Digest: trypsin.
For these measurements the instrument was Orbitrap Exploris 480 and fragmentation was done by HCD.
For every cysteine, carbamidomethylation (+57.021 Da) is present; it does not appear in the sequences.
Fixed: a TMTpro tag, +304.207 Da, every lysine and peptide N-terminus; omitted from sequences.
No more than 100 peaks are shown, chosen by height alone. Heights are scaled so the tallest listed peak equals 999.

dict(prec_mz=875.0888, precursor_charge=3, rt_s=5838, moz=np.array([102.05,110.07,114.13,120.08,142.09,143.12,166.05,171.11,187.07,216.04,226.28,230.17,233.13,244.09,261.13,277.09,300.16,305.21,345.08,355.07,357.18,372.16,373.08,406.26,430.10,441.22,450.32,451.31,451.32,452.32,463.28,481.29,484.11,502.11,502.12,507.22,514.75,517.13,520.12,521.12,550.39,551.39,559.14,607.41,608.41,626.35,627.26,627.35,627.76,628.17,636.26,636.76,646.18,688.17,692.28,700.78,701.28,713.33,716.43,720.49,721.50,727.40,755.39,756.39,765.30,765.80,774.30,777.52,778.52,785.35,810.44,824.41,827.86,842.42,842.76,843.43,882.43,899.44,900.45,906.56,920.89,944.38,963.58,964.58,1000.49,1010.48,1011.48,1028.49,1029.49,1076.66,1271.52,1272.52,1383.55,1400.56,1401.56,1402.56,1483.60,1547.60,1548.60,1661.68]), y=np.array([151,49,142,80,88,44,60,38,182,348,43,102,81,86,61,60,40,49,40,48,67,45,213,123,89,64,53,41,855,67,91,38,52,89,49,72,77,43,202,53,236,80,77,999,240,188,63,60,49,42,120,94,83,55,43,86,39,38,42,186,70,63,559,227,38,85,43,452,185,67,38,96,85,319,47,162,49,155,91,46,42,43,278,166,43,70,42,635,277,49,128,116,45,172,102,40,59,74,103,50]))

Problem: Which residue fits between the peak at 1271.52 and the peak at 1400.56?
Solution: Gap 129.04: glutamate (E), residue mass 129.04.

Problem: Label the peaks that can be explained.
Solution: 451.32 y1, 550.39 y2, 607.41 y3, 720.49 y4, 777.52 y5, 906.56 y6, 963.58 y7, 1076.66 y8, 406.26 b1, 463.28 b2, 626.35 b3, 755.39 b4, 842.42 b5, 899.44 b6, 1028.49 b7, 1271.52 b8, 1400.56 b9, 1547.60 b10, 824.41 b5-H2O, 1010.48 b7-H2O, 1483.60 b10-CH4SO, 727.40 a4, 1000.49 a7, 143.12 internal LG-CO, 171.11 internal LG, 187.07 internal GE, 233.13 internal M(ox)L-CO, 244.09 internal GEG, 261.13 internal M(ox)L, 277.09 internal EM(ox), 300.16 internal LGE, 345.08 internal EY(ph)-CO, 355.07 internal EY(ph)-H2O, 357.18 internal LGEG, 373.08 internal EY(ph), 430.10 internal GEY(ph), 484.11 internal EY(ph)E-H2O, 502.11 internal Y(ph)EM(ox)-H2O, 502.12 internal EY(ph)E, 517.13 internal SGEY(ph), 520.12 internal Y(ph)EM(ox), 559.14 internal GEY(ph)E, 102.05 immonium E, 216.04 immonium Y(ph), 305.21 intact tag, 452.32 y1 isotope, 521.12 internal Y(ph)EM(ox) isotope, 551.39 y2 isotope, 608.41 y3 isotope, 627.35 b3 isotope, 721.50 y4 isotope, 756.39 b4 isotope, 778.52 y5 isotope, 843.43 b5 isotope, 900.45 b6 isotope, 964.58 y7 isotope, 1011.48 b7-H2O isotope, 1029.49 b7 isotope, 1272.52 b8 isotope, 1401.56 b9 isotope, 1402.56 b9 2nd isotope, 1548.60 b10 isotope

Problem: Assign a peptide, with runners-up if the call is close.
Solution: TGYESGEY(ph)EM(ox)LGEGLGVK
Probability: 99%

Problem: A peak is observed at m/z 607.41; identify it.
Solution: Ion: y3. m/z: 607.41. Corresponds to the last 3 residues (GVK), charge 1+.